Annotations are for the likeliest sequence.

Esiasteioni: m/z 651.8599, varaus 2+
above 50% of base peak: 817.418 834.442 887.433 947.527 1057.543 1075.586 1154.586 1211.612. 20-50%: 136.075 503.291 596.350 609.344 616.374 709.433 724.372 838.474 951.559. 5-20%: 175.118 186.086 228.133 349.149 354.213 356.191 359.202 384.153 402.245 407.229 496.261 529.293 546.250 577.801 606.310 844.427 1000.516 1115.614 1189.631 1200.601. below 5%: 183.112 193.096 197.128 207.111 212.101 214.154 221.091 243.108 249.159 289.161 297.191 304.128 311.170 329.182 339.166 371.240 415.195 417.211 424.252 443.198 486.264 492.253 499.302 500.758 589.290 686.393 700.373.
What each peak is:
y1 +R 175.118
y2 +N 289.161
y3 +I 402.245
y4 +T 503.291
y5 +L 616.374
y6 +W(diox) 834.442
y7 +I 947.527
y8 +Q 1075.586
y9 +N 1189.631
b2 +LN 228.133
b3 +Q 356.191
y4-NH3 486.264
y6-NH3 817.418
y8-H2O^2+ 529.293
b3-NH3 339.166
int. TIN-H2O 311.170
int. TIN 329.182
Best candidate: LNQIW(diox)LTINR
Conf.: fairly confident, 90%
Not ruled out: none
Modified residues: dioxidation on W5
Molecular formula: C58H95N17O17
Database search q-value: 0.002
Observed mass: 1301.705 Da
Stretches of unproven order: none

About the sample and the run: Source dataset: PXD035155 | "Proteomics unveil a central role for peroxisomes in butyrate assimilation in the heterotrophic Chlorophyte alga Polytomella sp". The sample was prepared from Polytomella sp. SAG 198.80. Sample details: strain: SAG 198.80; material: cells; medium: HBP medium with butyrate (1 gC/L); time: exponential growth phase. Digestion was done with trypsin. What were the spectra measured on? Q Exactive HF.